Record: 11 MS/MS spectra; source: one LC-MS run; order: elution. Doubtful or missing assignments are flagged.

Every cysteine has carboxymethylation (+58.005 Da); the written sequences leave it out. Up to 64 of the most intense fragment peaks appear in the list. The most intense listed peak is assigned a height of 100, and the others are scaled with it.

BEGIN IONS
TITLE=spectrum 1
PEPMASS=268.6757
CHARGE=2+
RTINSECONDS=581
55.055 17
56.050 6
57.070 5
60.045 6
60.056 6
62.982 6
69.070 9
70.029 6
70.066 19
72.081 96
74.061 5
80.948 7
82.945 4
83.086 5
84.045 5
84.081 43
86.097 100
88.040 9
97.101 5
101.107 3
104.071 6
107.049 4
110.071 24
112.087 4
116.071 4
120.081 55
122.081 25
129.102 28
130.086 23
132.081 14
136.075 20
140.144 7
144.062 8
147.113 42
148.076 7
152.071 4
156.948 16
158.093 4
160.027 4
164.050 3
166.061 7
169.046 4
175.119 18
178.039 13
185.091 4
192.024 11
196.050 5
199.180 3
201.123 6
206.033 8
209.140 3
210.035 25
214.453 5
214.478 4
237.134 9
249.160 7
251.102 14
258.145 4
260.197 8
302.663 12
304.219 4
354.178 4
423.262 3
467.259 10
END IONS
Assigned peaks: no ion series assigned
Putative peptide: not identified

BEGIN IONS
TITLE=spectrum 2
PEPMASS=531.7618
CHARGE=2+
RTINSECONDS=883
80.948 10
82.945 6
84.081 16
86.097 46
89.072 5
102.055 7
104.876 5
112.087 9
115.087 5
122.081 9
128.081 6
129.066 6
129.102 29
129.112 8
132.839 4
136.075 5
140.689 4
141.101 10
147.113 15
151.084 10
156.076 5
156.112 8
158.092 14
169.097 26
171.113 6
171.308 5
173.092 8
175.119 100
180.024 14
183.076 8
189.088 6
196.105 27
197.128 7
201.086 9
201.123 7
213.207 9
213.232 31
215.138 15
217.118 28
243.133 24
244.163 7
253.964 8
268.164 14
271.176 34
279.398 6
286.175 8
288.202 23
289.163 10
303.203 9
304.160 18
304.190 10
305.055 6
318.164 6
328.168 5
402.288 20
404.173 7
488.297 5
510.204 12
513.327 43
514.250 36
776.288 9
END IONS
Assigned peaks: no ion series assigned
Putative peptide: unassigned

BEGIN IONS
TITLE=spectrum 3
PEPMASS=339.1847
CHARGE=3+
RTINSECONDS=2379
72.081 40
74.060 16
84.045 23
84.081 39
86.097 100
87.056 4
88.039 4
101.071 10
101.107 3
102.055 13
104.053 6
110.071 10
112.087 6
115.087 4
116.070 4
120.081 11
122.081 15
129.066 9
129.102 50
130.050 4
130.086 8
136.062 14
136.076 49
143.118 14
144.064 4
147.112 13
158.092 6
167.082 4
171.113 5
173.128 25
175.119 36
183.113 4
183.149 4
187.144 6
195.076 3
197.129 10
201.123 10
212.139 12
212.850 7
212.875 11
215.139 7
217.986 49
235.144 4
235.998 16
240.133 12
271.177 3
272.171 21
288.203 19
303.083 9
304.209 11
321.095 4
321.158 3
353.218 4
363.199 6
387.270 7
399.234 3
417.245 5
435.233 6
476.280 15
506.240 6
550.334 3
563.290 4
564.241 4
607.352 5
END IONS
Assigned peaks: no ion series assigned
Putative peptide: unidentified

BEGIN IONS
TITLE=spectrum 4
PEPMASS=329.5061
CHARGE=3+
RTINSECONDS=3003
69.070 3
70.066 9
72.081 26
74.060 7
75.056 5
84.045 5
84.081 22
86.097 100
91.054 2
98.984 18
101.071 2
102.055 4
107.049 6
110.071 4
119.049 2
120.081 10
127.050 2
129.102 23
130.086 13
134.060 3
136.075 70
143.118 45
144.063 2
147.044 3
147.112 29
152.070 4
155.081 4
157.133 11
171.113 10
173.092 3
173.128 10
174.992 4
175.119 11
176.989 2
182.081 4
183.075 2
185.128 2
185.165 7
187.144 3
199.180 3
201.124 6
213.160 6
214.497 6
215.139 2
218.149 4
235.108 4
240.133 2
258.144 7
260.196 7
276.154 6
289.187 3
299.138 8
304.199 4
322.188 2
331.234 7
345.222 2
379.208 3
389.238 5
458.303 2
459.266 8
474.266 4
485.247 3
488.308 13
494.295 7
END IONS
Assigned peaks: no ion series assigned
Putative peptide: no confident match

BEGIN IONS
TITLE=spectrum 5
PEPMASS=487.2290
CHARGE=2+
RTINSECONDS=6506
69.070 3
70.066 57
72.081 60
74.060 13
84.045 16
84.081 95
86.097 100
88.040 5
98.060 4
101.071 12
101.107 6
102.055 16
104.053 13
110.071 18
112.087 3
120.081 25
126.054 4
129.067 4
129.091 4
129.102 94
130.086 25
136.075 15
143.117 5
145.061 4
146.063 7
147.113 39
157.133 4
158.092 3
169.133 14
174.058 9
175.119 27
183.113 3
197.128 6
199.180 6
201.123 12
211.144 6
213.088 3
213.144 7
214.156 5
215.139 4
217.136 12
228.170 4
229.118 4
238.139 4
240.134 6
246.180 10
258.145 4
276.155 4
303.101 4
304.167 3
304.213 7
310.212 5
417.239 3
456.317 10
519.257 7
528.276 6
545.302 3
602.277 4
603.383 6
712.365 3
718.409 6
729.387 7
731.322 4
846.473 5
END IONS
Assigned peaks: no ion series assigned
Putative peptide: unidentified
A peptide near this m/z would explain some peaks: KQDFPLVK (2+, m/z 487.79): 147.11 (y1), 246.18 (y2), 456.32 (y4), 519.26 (b4), 603.38 (y5), 718.41 (y6), 846.47 (y7)

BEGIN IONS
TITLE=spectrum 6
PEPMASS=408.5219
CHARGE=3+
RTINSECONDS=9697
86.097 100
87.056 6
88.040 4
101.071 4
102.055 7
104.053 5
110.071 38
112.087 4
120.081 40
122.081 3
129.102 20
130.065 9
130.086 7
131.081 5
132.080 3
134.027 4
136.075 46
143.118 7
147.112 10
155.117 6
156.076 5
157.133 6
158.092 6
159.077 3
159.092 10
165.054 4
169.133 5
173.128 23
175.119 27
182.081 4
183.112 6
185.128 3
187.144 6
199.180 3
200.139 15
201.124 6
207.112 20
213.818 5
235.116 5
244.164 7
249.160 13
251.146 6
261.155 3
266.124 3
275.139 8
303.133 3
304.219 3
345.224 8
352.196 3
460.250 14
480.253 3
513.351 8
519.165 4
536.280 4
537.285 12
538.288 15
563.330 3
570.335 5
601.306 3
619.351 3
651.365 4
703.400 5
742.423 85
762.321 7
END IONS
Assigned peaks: no ion series assigned
Putative peptide: unassigned

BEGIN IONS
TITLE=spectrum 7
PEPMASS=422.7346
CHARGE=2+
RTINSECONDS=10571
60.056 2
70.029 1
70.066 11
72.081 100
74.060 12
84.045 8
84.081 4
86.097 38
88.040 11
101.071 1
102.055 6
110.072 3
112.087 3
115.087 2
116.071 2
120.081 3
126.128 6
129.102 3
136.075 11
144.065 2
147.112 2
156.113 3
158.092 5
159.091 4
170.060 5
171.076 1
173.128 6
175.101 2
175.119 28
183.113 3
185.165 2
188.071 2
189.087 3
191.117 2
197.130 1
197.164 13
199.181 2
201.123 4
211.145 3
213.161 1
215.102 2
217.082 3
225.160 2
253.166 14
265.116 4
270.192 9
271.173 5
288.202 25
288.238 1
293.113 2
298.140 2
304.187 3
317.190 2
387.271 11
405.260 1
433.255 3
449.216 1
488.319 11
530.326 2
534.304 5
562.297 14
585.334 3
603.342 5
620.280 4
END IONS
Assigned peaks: no ion series assigned
Putative peptide: unknown
A peptide near this m/z would explain some peaks: LRYEVDTVLR (3+, m/z 421.91): 175.12 (y1), 270.19 (b2), 288.20 (y2), 387.27 (y3), 433.26 (b3), 488.32 (y4), 562.30 (b4), 603.34 (y5)

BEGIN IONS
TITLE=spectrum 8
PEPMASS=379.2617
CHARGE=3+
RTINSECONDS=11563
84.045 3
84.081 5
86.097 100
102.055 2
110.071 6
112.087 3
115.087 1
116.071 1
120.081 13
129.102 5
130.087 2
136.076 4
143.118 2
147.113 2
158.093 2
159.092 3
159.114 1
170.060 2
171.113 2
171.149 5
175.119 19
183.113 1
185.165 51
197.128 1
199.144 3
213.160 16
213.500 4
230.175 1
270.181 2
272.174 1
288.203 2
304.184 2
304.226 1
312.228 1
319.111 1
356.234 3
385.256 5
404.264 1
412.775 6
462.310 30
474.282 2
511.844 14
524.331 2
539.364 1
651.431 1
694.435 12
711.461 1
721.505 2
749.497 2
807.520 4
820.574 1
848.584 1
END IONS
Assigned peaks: 86.10 (Imm-L/I), 112.09 (Imm-R-NH3), 143.12 (internal LG-CO), 158.09 (y1-NH3), 171.11 (internal LG), 171.15 (internal VV-CO), 175.12 (y1), 185.17 (a2), 199.14 (internal VV), 213.16 (b2), 270.18 (internal VLG), 288.20 (y2), 312.23 (b3), 356.23 (y6++), 385.26 (y3), 404.26 (y7-NH3++), 412.78 (y7++), 462.31 (y8++), 511.84 (y9++), 524.33 (y4-NH3), 694.44 (y6-NH3), 711.46 (y6), 807.52 (y7-NH3)
Putative peptide: LVVLGIRPIR
Conf.: very likely, 95%
Matched intensity: 79%; Bond coverage: 7 of 9

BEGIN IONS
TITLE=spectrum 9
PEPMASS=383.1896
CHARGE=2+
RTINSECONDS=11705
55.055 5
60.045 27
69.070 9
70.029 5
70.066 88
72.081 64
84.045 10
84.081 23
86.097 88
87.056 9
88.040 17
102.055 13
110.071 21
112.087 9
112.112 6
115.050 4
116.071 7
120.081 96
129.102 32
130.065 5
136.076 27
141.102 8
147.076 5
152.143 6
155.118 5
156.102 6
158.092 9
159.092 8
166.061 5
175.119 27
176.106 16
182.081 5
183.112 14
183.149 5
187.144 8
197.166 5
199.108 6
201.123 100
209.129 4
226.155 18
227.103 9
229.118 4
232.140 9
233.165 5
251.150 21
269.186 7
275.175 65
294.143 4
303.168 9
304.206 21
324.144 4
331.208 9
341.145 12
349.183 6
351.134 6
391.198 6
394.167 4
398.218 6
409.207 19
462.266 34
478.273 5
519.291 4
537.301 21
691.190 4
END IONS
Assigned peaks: no ion series assigned
Putative peptide: not identified

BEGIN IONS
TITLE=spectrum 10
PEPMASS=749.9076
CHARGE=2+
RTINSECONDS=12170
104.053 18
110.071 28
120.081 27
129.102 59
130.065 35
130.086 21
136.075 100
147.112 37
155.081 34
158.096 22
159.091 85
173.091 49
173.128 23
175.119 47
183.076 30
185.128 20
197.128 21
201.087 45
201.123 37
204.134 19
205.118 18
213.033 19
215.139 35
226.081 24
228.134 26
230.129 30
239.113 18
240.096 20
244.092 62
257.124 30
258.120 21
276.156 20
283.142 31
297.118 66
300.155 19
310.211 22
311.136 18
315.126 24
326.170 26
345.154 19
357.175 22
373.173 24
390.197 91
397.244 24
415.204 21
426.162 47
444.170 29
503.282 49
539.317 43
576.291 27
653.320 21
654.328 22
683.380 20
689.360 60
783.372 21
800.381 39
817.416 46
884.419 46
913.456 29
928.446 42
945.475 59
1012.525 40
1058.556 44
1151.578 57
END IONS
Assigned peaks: no ion series assigned
Putative peptide: none found
A peptide near this m/z would explain some peaks: WASLADSYSDPGLTEDGLGHR (3+, m/z 749.69): 175.12 (y1), 345.15 (b3), 654.33 (y6), 783.37 (y7), 884.42 (y8), 1151.58 (y11)

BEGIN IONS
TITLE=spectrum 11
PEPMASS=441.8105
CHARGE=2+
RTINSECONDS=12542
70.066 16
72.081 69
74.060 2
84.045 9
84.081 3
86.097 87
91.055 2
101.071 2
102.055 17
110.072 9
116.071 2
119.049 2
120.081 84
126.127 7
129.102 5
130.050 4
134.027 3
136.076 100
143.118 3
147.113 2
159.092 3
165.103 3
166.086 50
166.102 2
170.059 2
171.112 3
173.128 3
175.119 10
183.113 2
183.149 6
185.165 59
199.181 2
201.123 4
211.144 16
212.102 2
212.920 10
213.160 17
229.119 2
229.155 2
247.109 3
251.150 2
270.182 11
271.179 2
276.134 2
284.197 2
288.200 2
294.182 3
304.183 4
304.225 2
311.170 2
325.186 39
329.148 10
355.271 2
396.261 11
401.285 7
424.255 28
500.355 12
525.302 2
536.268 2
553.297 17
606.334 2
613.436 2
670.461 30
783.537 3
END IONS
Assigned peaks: 72.08 (Imm-V), 86.10 (Imm-L/I), 175.12 (y1), 185.17 (a2), 213.16 (b2), 270.18 (b3), 271.18 (y2-NH3), 284.20 (internal LGL), 288.20 (y2), 401.29 (y3), 500.36 (y4), 613.44 (y5), 670.46 (y6), 783.54 (y7)
Putative peptide: VLGLVLLR
Conf.: very likely, 95%
Matched intensity: 38%; Bond coverage: 7 of 7

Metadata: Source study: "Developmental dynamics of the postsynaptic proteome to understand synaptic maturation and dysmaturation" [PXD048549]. Organisms in this study: Callithrix jacchus and Mus musculus. The sample: health: normal; time: adult; extract: postsynaptic density fraction. The protein sample was treated with trypsin for digestion. Setup: Q Exactive HF-X, HCD.